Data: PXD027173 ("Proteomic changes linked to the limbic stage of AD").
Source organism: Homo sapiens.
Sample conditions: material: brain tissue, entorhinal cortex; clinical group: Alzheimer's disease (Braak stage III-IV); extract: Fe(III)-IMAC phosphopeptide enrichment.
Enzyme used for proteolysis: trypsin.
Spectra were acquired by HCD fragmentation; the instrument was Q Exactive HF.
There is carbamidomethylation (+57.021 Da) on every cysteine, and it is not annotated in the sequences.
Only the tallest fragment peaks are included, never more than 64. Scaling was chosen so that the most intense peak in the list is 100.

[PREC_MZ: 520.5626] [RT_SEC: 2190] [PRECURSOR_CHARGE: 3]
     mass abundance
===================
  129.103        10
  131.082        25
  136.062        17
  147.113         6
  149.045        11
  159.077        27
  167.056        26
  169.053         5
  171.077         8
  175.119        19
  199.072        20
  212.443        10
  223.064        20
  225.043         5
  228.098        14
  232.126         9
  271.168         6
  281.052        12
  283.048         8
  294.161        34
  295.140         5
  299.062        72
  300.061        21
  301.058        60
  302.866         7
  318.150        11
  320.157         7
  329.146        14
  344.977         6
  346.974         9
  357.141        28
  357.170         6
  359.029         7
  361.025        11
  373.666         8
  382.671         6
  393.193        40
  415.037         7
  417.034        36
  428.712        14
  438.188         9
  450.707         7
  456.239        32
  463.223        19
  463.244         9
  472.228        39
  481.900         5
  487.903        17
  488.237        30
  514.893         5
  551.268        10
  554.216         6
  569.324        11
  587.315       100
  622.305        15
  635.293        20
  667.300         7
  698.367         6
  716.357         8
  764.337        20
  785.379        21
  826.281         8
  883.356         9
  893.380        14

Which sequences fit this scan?
RMS(+79.97)VIEEGDCKR
Confidence in the match: secure
Other contenders: none found

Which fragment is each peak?
175.119 [y1], 232.126 [y3(2+)], 318.150 [y5(2+)], 357.170 [b3-98], 373.666 [y6-18(2+)], 382.671 [y6(2+)], 438.188 [y7-18(2+)], 456.239 [b4-98], 463.244 [y3], 487.903 [parent-98(3+)], 488.237 [parent-98(3+) M+1], 554.216 [b4], 569.324 [b5-98], 635.293 [y5], 667.300 [b5], 698.367 [b6-98], 764.337 [y6], 893.380 [y7]

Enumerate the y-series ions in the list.
y1, y3, y5, y6 and y7.

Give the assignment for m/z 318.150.
The peak at m/z 318.150 belongs to y5(2+), i.e. the last 5 residues (GDCKR), charge 2+.

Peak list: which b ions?
b4 and b5.